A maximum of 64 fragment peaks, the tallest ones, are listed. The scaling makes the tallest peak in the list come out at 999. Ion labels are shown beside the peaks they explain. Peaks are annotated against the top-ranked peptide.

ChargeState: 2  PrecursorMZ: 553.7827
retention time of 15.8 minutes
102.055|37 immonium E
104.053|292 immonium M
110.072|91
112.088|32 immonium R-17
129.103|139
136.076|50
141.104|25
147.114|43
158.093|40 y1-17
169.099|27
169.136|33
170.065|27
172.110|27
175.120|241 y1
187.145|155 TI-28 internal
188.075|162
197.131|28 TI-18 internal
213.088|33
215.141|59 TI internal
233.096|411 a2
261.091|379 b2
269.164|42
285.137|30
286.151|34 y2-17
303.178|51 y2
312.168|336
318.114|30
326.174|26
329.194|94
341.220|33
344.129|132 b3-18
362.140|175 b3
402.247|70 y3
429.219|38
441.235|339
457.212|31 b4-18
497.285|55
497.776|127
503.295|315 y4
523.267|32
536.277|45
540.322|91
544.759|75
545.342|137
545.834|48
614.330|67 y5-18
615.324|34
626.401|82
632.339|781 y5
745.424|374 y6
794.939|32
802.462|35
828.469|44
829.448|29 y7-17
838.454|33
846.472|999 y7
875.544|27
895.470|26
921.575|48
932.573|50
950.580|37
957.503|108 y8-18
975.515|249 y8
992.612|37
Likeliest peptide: METIETVQR
Chance of being right: 99%
Not ruled out: none in contention
Theoretical neutral mass: 1105.5438 Da
Share of listed intensity explained: 65%
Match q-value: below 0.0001
From protein: Aminoglycoside phosphotransferase domain-containing protein (DVU_0292, Q72FC2)
Species: Nitratidesulfovibrio vulgaris
Precursor neutral mass: 1105.551 Da

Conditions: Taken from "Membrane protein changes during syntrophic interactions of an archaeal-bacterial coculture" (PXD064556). Species listed for the study: Nitratidesulfovibrio vulgaris str. Hildenborough and Methanococcus maripaludis S2. Conditions of this sample: material: whole cells; medium: CCMA medium, anaerobic, 37 °C; time: stationary phase. For digestion, trypsin was used. The peptide ions were fragmented by HCD; the mass spectrometer was Orbitrap Exploris 480.